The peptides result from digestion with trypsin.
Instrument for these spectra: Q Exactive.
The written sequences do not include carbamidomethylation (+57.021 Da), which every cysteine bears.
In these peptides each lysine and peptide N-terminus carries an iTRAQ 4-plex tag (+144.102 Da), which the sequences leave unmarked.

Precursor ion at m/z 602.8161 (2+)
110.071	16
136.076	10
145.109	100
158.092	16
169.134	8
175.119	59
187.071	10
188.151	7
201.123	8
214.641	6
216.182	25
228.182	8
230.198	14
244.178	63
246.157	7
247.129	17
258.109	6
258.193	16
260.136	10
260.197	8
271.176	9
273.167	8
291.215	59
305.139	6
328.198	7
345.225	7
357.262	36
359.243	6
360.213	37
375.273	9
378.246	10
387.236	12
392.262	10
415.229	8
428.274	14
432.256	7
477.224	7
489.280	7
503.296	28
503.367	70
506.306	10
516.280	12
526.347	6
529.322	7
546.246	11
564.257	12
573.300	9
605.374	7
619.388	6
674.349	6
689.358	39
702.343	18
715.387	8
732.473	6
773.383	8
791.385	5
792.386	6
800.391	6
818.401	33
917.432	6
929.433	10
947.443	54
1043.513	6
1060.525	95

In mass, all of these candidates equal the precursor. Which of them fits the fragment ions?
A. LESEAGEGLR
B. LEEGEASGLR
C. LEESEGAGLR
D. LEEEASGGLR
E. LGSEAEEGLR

Answer: B
b and y ions matched: 8 for A, 14 for B, 9 for C, 10 for D and 6 for E.

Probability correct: 99%
Explained peaks:
145.109 → intact tag
158.092 → y1-NH3
175.119 → y1
230.198 → a1
258.109 → int. GEA
258.193 → b1
271.176 → y2-NH3
328.198 → y3-NH3
345.225 → y3
359.243 → a2
387.236 → b2
415.229 → y4-NH3
432.256 → y4
503.296 → y5
516.280 → b3
573.300 → b4
674.349 → a5
689.358 → y7
702.343 → b5
773.383 → b6
800.391 → y8-H2O
818.401 → y8
917.432 → b8
929.433 → y9-H2O
947.443 → y9